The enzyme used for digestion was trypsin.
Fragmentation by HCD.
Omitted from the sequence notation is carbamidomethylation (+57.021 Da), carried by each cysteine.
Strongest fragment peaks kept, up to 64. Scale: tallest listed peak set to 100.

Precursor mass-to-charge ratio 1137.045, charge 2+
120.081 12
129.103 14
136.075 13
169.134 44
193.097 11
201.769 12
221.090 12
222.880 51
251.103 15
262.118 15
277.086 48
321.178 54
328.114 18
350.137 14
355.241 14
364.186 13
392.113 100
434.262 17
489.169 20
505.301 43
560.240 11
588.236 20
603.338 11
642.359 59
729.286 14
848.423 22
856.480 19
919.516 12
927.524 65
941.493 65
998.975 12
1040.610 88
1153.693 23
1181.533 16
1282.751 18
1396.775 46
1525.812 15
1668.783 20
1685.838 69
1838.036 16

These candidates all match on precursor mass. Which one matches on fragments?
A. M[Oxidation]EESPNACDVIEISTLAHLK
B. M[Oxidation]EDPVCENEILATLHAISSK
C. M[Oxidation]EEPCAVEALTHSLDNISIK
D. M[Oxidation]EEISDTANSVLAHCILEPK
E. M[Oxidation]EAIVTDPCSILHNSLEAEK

M[Oxidation]EDPVCENEILATLHAISSK, option B.

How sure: 0.99
Fragment matches: 392.113 = b3; 1040.610 = y10; 1685.838 = y15; 941.493 = y17++; 927.524 = y9; 642.359 = y6; 321.178 = y3; 277.086 = b2; 1396.775 = y13; 505.301 = y5; 1153.693 = y11; 489.169 = b4; 588.236 = b5; 856.480 = y8; 1282.751 = y12; 328.114 = b3-CH4SO; 434.262 = y4; 1525.812 = y14; 729.286 = internal PVCENE; 129.103 = y1-H2O; 560.240 = a5